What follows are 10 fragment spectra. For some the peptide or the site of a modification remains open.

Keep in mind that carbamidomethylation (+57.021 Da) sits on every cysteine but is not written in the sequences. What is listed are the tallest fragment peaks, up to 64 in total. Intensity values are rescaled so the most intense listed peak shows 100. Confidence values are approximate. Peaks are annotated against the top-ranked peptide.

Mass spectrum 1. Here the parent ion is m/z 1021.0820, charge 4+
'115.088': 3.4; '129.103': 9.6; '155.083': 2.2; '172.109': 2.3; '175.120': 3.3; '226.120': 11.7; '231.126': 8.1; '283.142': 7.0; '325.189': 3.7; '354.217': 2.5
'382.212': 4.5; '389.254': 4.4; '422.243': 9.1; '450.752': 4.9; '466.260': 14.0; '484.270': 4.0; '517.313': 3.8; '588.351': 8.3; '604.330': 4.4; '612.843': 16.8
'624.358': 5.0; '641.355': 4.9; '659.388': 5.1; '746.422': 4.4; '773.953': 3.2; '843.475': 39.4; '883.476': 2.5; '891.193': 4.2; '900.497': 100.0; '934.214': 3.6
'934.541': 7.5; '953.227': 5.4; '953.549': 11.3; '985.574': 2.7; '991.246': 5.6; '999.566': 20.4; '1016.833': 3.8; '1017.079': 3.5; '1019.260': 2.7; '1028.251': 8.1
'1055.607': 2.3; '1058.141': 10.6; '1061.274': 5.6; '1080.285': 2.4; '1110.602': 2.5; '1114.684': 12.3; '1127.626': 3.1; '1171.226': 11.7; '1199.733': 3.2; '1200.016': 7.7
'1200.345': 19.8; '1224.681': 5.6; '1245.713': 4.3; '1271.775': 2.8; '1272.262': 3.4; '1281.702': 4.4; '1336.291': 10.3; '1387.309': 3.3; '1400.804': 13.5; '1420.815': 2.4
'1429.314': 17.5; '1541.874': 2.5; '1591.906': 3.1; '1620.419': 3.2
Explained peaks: 900.50 y9+, 843.48 y8+, 999.57 y10+, 1200.35 y35+++ iso1, 1429.31 b27++, 612.84 y12++, 466.26 b4-H2O+, 1400.80 b26++, 1114.68 b20++, 1171.23 b21++, 226.12 internal PQ, 1058.14 b19++, 1336.29 b25++, 422.24 y8++, 588.35 y5+, 1028.25 b29+++, 1200.02 y35+++, 934.54 b26+++ iso1, 283.14 internal GPQ, 1224.68 y12+, 1061.27 b30+++, 659.39 y6+, 624.36 b11++, 641.36 y13++, 450.75 y9++, 382.21 internal GPQV, 604.33 y12-NH3++, 746.42 y7+, 1281.70 y13+, 389.25 y3+, 1245.71 y36+++, 891.19 b25+++, 484.27 b4+, 517.31 y4+, 1016.83 precursor-NH3++++, 325.19 internal PQV, 934.21 b26+++, 1017.08 precursor-NH3++++ iso1, 175.12 y1+, 773.95 b14++, 1199.73 b22++, 1127.63 y11+, 985.57 b28+++, 1110.60 y11-NH3+, 1541.87 b29++, 883.48 y9-NH3+, 1420.82 b27-NH3++, 1080.29 b31+++, 155.08 internal GP
ID: AFKHPSIRNPVSLVVTRLVILGSGEEGPQVGPSAAQTLR (confident)
Modified residues: none
Molecular formula: C181H302N54O53
Error: +9.6 ppm
Bonds covered: 21 of 38
Protein's organism: Homo sapiens
Observed mass: 4080.299 Da

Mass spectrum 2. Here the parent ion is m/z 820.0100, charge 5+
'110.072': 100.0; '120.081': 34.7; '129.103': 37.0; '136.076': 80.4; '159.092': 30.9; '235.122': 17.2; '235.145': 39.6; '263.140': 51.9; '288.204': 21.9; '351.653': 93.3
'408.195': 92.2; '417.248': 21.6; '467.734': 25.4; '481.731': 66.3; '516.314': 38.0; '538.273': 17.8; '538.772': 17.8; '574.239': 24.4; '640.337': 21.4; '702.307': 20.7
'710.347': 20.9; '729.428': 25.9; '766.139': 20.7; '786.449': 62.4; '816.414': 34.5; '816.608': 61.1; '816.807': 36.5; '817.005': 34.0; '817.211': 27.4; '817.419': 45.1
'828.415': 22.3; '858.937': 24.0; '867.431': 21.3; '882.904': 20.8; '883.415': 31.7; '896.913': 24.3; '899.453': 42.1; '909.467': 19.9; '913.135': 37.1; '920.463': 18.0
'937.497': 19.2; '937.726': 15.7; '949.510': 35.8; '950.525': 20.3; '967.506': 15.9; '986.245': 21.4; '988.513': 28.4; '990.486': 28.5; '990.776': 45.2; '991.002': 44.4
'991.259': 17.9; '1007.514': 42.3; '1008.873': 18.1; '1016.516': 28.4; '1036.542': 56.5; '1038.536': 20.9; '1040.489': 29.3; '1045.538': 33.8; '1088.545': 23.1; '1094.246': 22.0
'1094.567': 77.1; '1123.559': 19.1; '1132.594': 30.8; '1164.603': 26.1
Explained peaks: 110.07 Imm-H, 351.65 b6++, 408.20 b7++, 136.08 Imm-Y, 1094.57 y28+++, 481.73 b8++, 786.45 y7+, 816.61 precursor-NH3^5, 1036.54 y9+, 1007.51 y17-NH3++, 899.45 y15-NH3++, 516.31 y4+, 816.81 precursor-NH3^5 iso1, 949.51 y8+, 120.08 Imm-F, 816.41 precursor-H2O^5, 817.01 precursor-NH3^5 iso2, 1045.54 y27+++, 817.21 precursor-NH3^5 iso3, 1164.60 y10+, 729.43 y6+, 574.24 b5+, 288.20 y2+, 417.25 y3+, 702.31 b6+, 538.77 b9++ iso1, 538.27 b9++, 235.12 b2+
ID: HPDSHQLFIGN(deam)LPHEVDKSELKDFFQSYGNVVELR (leaning); else HPDSHQLFIGNLPHEVDKSELKDFFQ(deam)SYGNVVELR (doubtful); else HPDSHQLFIGNLPHEVDKSELKDFFQSYGNVVELR via the M+1 peak (doubtful)
Protein's organism: Homo sapiens
Observed mass: 4095.014 Da

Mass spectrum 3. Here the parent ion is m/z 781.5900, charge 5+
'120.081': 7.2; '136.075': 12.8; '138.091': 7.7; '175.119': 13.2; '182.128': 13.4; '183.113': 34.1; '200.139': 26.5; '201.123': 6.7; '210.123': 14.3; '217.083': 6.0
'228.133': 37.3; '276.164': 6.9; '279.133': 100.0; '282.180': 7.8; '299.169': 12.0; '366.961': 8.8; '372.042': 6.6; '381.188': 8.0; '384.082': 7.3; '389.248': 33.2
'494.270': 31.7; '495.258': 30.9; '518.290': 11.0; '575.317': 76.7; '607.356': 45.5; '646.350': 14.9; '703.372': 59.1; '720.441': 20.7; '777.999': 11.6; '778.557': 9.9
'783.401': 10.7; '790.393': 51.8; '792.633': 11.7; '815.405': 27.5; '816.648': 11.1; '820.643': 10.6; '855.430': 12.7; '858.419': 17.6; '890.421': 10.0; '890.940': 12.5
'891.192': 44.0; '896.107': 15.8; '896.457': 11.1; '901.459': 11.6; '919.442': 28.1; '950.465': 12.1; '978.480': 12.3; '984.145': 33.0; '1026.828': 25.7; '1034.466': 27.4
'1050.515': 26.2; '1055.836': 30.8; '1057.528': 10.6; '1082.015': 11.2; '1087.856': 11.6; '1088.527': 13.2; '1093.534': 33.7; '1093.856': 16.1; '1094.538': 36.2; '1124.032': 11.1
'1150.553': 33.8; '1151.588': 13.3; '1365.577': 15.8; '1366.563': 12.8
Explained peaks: 575.32 y5+, 703.37 y7+, 790.39 y8+, 607.36 b6-H2O+, 228.13 b2+, 183.11 internal LS-H2O, 1150.55 y31+++, 389.25 y3+, 984.15 y26+++, 494.27 b5-H2O+, 495.26 b5-NH3+, 919.44 y9+, 815.41 y22+++, 1034.47 y10+, 200.14 a2+, 720.44 b7-H2O+, 858.42 y23+++, 1093.86 y29+++, 1365.58 y13+, 896.11 y24+++, 646.35 y6+, 210.12 b2-H2O+, 175.12 y1+, 136.08 Imm-Y, 950.47 y25+++, 299.17 internal QGL, 778.00 precursor-H2O^5, 518.29 y4+, 276.16 y2+, 201.12 internal LS, 217.08 internal SE
ID: QVVQGLLSETYLEAHRIVKMN(deam)KSEDDESGAGELTR (fairly confident); else QVVQGLLSETYLEAHRIVKMNKSEDDESGAGELTR via the M+1 peak (doubtful)
Deamidation and a 13C precursor both add about 1 Da.
Modified residues: deamidation on N21
Molecular formula: C165H271N47O60S
Error: -4.7 ppm
Bonds covered: 19 of 34
Protein's organism: Homo sapiens
Observed mass: 3902.914 Da

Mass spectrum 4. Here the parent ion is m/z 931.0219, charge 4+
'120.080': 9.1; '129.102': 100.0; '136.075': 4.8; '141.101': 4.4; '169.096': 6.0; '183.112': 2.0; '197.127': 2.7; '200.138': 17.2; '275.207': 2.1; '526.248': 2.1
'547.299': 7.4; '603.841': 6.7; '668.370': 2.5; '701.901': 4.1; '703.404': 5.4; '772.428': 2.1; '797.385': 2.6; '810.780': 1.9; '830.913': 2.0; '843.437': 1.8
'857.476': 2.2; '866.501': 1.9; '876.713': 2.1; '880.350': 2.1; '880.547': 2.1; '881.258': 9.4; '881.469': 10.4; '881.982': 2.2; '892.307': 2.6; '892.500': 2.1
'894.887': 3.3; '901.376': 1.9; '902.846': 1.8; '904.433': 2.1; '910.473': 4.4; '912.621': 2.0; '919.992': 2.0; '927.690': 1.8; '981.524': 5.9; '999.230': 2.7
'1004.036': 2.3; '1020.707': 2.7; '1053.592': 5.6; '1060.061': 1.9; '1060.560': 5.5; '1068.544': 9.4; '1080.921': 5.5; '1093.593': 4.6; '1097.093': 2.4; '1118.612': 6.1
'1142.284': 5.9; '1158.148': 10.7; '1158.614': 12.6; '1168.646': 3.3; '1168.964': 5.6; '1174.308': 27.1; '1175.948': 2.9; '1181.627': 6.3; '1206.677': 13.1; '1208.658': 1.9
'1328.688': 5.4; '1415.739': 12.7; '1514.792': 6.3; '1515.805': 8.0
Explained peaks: 129.10 y1-H2O+, 1174.31 y31+++, 200.14 b2+, 1415.74 y12+, 1158.15 y20++, 1068.54 y9+, 120.08 Imm-F, 1515.81 y13+ iso1, 1181.63 y10+, 1514.79 y13+, 981.52 y8+, 1060.56 y18++ iso1, 703.40 b13++, 1328.69 y11+, 136.08 Imm-Y, 910.47 y7+, 999.23 y26+++, 797.39 y6+, 668.37 y5+, 772.43 y20+++, 526.25 internal PALED, 275.21 y2+, 183.11 b2-NH3+, 1060.06 y18++
ID: AKPALEDLRQGLLPVLESFKVSFLSALEEYTKK via the M+1 peak (fairly confident)
Modified residues: none
Molecular formula: C172H279N41O50
Bonds covered: 14 of 32
Protein's organism: Homo sapiens
Observed mass: 3720.058 Da (M+1 peak)

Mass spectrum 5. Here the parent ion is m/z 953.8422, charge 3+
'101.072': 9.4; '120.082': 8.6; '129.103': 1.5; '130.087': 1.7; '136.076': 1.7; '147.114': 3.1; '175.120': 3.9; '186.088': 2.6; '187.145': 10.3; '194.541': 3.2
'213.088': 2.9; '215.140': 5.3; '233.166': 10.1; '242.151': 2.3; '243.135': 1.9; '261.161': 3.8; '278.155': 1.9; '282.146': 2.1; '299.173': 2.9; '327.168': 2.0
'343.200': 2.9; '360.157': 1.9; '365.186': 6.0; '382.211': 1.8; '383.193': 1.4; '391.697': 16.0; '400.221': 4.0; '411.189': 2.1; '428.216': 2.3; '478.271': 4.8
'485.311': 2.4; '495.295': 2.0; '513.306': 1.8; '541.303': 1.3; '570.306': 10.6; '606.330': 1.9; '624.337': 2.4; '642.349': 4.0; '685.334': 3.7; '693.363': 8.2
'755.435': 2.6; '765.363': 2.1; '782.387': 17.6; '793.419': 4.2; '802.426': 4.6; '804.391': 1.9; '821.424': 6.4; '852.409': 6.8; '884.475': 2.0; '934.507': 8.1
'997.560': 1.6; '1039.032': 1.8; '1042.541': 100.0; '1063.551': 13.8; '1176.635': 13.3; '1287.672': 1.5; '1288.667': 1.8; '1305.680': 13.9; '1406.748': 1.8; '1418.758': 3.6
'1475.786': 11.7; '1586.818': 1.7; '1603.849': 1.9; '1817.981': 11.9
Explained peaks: 1305.68 y11+, 1063.55 y9+, 1176.64 y10+, 1817.98 y16+, 1475.79 y13+, 101.07 Imm-Q, 693.36 y6+, 934.51 y8+, 821.42 y7+, 365.19 y3+, 478.27 y4+, 802.43 y14++, 793.42 y14-H2O++, 400.22 internal TLQG, 1418.76 y12+, 147.11 y1+, 343.20 internal TLQ, 299.17 internal LQG, 428.22 internal QGLE, 278.16 y2+, 804.39 y7-NH3+, 606.33 y5+, 1603.85 y14+, 1288.67 y11-H2O+ iso1, 130.09 y1-NH3+, 1586.82 y14-NH3+, 129.10 y1-H2O+, 1287.67 y11-H2O+
ID: (carb)-TEITELRRTLQGLEIELQSQLSMK (fairly confident)
Modified residues: carbamylation on the N-terminus
Molecular formula: C121H211N35O42S
Error: -4.3 ppm
Bonds covered: 15 of 23
Protein's organism: Homo sapiens
Observed mass: 2858.505 Da

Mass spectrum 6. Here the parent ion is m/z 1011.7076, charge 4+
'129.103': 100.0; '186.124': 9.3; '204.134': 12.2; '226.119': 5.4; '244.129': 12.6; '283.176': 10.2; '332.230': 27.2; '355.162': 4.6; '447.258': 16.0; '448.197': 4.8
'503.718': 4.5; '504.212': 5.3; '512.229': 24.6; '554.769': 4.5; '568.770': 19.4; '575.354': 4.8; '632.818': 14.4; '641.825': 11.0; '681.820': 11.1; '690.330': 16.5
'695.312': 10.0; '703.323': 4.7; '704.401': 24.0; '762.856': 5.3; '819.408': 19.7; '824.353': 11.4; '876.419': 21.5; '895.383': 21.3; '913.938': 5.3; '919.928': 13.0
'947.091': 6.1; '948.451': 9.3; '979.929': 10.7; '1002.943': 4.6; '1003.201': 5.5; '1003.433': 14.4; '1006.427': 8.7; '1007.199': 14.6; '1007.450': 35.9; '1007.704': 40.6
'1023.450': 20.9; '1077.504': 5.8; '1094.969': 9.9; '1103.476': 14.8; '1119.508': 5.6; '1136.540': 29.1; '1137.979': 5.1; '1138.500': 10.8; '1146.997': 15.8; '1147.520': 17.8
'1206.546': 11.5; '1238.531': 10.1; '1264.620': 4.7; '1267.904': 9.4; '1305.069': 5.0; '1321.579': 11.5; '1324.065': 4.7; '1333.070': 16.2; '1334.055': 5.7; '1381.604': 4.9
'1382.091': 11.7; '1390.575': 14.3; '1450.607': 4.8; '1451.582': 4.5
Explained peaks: 129.10 y1-H2O+, 1007.70 precursor-NH3++++ iso1, 1007.45 precursor-NH3++++, 1136.54 b10+, 332.23 y3+, 512.23 b9++, 704.40 y6+, 876.42 b16++, 895.38 b8+, 1023.45 b9+, 819.41 y7+, 568.77 b10++, 690.33 b12++, 1333.07 y24++, 447.26 y4+, 1147.00 y20++, 1103.48 y19++, 1007.20 precursor-H2O++++, 632.82 b11++, 1390.58 y25++, 919.93 b17++, 244.13 b2+, 204.13 y2+, 1382.09 y25-NH3++, 1206.55 y10+, 1321.58 y11+, 824.35 b7+, 681.82 b12-NH3++, 1138.50 y20-NH3++, 283.18 internal PGK, 695.31 b6+, 1094.97 y19-NH3++, 186.12 y2-H2O+, 948.45 y8+, 1006.43 b9-NH3+, 1077.50 y9+, 1119.51 b10-NH3+, 226.12 b2-H2O+, 1137.98 y20-H2O++, 1381.60 y25-H2O++, 1450.61 y12+, 575.35 y5+, 448.20 b8++, 1264.62 b11+, 1324.07 y24-H2O++, 503.72 b9-NH3++
ID: KDAENHEAQLKN(deam)GSLDSPGKQDTEEDEEEDEKDKGK (confident)
Modified residues: deamidation on N12
Molecular formula: C163H259N47O73
Error: +0.3 ppm
Bonds covered: 21 of 35
Protein's organism: Homo sapiens
Observed mass: 4042.801 Da

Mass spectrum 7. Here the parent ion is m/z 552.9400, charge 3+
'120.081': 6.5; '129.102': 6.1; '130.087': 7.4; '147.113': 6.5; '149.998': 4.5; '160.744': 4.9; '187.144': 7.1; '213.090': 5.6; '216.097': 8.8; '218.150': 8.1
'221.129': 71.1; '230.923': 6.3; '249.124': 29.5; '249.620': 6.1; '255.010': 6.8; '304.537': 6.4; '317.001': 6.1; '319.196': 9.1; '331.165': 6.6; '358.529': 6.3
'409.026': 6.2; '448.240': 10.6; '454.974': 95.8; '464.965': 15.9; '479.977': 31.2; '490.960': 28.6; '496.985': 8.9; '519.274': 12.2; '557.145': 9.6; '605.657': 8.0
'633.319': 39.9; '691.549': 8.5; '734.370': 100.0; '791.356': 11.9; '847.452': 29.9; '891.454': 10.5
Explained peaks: 734.37 y7+, 221.13 a2+, 633.32 y6+, 847.45 y8+, 249.12 b2+, 519.27 y5+, 791.36 b7-H2O+, 448.24 y4+, 319.20 y3+, 216.10 internal TN, 218.15 y2+, 130.09 y1-NH3+, 147.11 y1+, 120.08 Imm-F, 129.10 y1-H2O+
ID: TFTTQETITNAETAK via the M+1 peak (leaning); else TFTTQ(deam)ETITNAETAK (doubtful)
Deamidation and a 13C precursor both add about 1 Da.
Protein's organism: Homo sapiens
Observed mass: 1655.798 Da (M+1 peak)

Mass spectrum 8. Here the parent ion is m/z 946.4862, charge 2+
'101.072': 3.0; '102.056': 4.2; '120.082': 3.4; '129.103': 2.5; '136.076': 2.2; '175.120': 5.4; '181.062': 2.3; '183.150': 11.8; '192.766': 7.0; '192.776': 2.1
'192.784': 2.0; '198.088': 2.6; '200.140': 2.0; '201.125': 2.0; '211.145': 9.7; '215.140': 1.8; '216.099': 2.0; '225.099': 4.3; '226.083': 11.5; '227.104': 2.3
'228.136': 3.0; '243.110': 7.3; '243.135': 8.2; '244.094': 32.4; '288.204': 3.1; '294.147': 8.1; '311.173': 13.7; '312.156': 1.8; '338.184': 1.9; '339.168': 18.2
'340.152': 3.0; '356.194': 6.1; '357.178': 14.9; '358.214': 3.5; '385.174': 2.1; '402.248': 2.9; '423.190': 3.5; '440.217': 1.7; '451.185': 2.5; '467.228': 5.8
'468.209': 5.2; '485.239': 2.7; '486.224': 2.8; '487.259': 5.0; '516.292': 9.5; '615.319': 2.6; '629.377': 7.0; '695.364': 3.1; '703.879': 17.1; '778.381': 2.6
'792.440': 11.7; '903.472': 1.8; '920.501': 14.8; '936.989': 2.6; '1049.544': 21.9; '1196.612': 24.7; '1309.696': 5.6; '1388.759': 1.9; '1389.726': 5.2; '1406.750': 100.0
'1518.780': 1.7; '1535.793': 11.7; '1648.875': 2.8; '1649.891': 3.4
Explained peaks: 1406.75 y11+, 244.09 b2+, 1196.61 y9+, 1049.54 y8+, 339.17 b3-H2O+, 703.88 y11++, 357.18 b3+, 920.50 y7+, 183.15 internal PL-CO, 792.44 y6+, 1535.79 y12+, 226.08 b2-H2O+, 211.15 internal PL, 516.29 y4+, 243.14 internal LE, 629.38 y5+, 1309.70 y10+, 175.12 y1+, 1389.73 y11-NH3+, 468.21 b4-H2O+, 487.26 internal EPLF, 102.06 a1+, 358.21 internal PLF, 120.08 Imm-F, 1649.89 y13+ iso1, 695.36 y11-NH3++, 288.20 y2+, 228.14 internal NL, 340.15 b3-NH3+, 101.07 Imm-Q, 402.25 y3+, 1648.88 y13+, 486.22 b4+, 615.32 internal PLFEQ, 778.38 internal PLFEQY, 227.10 internal EP, 136.08 Imm-Y, 216.10 a2+, 200.14 internal NL-CO, 215.14 internal LE-CO, 903.47 y7-NH3+, 1518.78 y12-NH3+
ID: Q(deam)NLEPLFEQYINNLR (leaning); else QNLEPLFEQYINNLR via the M+1 peak (doubtful)
Observed mass: 1890.958 Da

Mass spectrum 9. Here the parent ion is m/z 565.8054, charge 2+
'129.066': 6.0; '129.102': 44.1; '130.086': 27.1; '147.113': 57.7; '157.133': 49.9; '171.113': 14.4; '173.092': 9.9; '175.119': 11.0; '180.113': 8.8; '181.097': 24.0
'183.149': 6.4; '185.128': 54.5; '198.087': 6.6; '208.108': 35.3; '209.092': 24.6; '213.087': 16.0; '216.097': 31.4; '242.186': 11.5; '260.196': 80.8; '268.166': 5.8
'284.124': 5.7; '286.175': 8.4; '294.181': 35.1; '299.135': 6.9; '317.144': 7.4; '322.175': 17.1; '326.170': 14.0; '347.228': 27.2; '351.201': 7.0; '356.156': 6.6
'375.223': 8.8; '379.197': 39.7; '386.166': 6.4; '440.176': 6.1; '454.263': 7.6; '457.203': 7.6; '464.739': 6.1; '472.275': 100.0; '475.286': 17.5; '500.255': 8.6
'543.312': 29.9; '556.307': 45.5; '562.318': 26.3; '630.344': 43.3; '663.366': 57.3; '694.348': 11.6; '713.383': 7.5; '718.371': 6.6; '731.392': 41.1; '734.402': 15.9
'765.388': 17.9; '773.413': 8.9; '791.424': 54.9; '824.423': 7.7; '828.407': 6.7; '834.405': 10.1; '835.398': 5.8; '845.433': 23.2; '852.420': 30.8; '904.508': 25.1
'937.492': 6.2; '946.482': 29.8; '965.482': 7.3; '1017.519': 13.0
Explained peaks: 260.20 y2+, 147.11 y1+, 663.37 y7+, 791.42 y9+, 556.31 precursor-H2O++, 129.10 y1-H2O+, 379.20 b4-NH3+, 208.11 b2-H2O+, 216.10 internal SGA, 852.42 b10-H2O+, 347.23 y3+, 130.09 y1-NH3+, 562.32 y6+, 904.51 y10+, 209.09 b2-NH3+, 765.39 b9-H2O+, 475.29 y5+, 322.18 b3-NH3+, 734.40 y8+, 171.11 internal LG, 694.35 b8-H2O+, 242.19 y2-H2O+, 173.09 internal AT, 773.41 y9-H2O+, 317.14 internal GATS, 198.09 internal SGA-H2O, 129.07 internal GA, 268.17 internal PLG
ID: QPLGATSGASLK via the M+1 peak (leaning); else Q(deam)PLGATSGASLK (doubtful)
Deamidation and a 13C precursor both add about 1 Da.
Protein's organism: Homo sapiens
Observed mass: 1129.596 Da (M+1 peak)
Apparently also in the isolation window: LATNTSAPDLK (2+), giving 185.13 b2+, 286.18 b3+, 375.22 y3+, 472.28 y4+, 543.31 y5+, 630.34 y6+, 731.39 y7+, 845.43 y8+, 946.48 y9+, 1017.52 y10+

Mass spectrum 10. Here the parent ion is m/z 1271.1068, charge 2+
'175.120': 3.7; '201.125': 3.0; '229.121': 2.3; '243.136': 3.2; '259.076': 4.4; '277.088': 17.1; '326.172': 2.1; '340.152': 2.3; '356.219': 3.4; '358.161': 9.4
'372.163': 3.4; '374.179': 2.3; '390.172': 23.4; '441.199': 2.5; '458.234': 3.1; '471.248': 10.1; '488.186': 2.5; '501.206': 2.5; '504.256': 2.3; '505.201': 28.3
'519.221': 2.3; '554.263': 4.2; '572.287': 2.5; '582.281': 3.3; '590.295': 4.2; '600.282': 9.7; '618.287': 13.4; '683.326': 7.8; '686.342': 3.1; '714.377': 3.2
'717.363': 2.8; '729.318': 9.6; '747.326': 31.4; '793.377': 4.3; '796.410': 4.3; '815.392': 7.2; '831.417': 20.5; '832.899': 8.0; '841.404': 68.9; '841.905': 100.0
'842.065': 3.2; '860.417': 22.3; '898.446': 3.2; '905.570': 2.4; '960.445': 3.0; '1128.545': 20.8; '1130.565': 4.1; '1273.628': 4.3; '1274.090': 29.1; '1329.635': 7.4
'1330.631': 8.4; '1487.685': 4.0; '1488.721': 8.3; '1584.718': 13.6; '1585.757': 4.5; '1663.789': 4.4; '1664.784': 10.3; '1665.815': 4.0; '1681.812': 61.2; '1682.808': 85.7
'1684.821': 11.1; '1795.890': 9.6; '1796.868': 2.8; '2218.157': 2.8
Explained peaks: 841.91 y21++ iso1, 1682.81 y21+ iso1, 841.40 y21++, 1681.81 y21+, 747.33 b6+, 505.20 b4+, 390.17 b3+, 860.42 b7+, 1128.55 y14+, 831.42 y11+, 277.09 b2+, 1584.72 y20+, 618.29 b5+, 1664.78 y21-NH3+, 471.25 internal ELDL, 600.28 b5-H2O+, 729.32 b6-H2O+, 358.16 internal ELD, 1330.63 y17+ iso1, 832.90 y21-NH3++, 683.33 b6-CH4SO+, 1329.64 y17+, 1663.79 y21-H2O+, 259.08 b2-H2O+, 796.41 b7-CH4SO+, 1487.69 y19+, 175.12 y1+, 372.16 b3-H2O+, 356.22 internal LEL, 243.14 internal EL, 960.45 y12+, 201.13 internal LD-CO, 717.36 y9+, 441.20 b4-CH4SO+, 229.12 internal LD, 340.15 internal ELD-H2O, 326.17 b3-CH4SO+
ID: M(ox)ELDLELPPGTGGSPAEGGGSGGGGGLR (confident)
Modified residues: oxidation on M1
Molecular formula: C104H169N31O41S
Error: +7.0 ppm
Bonds covered: 14 of 27
Protein's organism: Homo sapiens
Observed mass: 2540.199 Da

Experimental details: This one is from Homo sapiens. Peptides were produced with trypsin as the protease. MS2 fragmentation method: HCD.